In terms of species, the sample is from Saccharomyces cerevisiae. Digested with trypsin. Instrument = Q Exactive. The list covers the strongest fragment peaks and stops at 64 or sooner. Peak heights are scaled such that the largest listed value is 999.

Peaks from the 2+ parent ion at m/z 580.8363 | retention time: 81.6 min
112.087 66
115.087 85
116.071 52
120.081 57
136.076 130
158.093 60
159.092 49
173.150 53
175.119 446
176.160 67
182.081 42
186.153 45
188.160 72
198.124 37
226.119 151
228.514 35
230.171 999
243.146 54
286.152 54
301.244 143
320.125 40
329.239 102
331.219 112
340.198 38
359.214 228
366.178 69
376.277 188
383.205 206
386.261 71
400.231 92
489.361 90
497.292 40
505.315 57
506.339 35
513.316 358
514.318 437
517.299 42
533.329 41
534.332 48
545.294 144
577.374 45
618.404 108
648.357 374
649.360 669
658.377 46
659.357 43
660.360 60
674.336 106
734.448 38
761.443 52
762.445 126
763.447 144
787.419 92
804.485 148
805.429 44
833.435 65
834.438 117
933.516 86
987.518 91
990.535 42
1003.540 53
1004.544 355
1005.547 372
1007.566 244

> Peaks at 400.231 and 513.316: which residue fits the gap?
The separation is 113.085, consistent with leucine or isoleucine (L/I) at residue mass 113.084.

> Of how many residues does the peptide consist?
Residues: 8.

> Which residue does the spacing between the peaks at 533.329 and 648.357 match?
The spacing comes out at 115.028. That corresponds to aspartate (D), residue mass 115.027.

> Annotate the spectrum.
112.087: R-NH3 immonium
120.081: F immonium
158.093: y1-NH3
175.119: y1
230.171: tag ion
286.152: y2-NH3
301.244: a1
320.125: internal-GFD
329.239: b1
383.205: y3-NH3
386.261: b2
400.231: y3
513.316: y4
533.329: b3
648.357: b4
761.443: b5

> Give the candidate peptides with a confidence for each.
[TMT6plex]-VGFDLPQR
Assignment confidence: very strong
Runners-up: -

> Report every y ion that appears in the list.
y1, y3 and y4.

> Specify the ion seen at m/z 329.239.
m/z 329.239 is identified as b1, representing the first residue (V), charge 1+.